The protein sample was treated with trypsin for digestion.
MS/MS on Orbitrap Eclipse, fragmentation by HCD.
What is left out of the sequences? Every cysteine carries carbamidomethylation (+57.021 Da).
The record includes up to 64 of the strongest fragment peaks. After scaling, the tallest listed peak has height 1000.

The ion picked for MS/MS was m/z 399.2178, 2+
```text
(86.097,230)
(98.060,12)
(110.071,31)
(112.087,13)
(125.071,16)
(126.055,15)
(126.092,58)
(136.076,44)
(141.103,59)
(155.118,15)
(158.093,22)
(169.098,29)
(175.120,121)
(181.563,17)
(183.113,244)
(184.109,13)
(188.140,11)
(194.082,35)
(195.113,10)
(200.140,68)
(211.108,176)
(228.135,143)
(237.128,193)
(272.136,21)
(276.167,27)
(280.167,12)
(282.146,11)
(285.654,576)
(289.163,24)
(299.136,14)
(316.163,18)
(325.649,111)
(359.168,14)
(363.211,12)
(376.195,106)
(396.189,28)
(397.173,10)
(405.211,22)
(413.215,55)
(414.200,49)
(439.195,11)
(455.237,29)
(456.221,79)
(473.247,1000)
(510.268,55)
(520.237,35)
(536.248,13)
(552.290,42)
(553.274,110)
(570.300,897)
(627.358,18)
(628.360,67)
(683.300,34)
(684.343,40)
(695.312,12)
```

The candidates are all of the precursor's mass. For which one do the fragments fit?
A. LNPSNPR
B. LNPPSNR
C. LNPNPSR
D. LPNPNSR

Result: B, LNPPSNR. b and y ions matched: 7 for A, 9 for B, 7 for C and 5 for D.

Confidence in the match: 99%
Marked peaks: 86.097 imm(L/I); 112.087 imm(R-NH3); 158.093 y1-NH3; 175.120 y1; 195.113 internal PP; 200.140 a2; 211.108 b2-NH3; 228.135 b2; 237.128 y4²⁺; 272.136 y2-NH3; 282.146 internal PPS; 285.654 y5²⁺; 289.163 y2; 299.136 internal PSN; 359.168 y3-NH3; 376.195 y3; 396.189 internal NPPS; 405.211 b4-NH3; 455.237 y4-H2O; 456.221 y4-NH3; 473.247 y4; 552.290 y5-H2O; 553.274 y5-NH3; 570.300 y5; 684.343 y6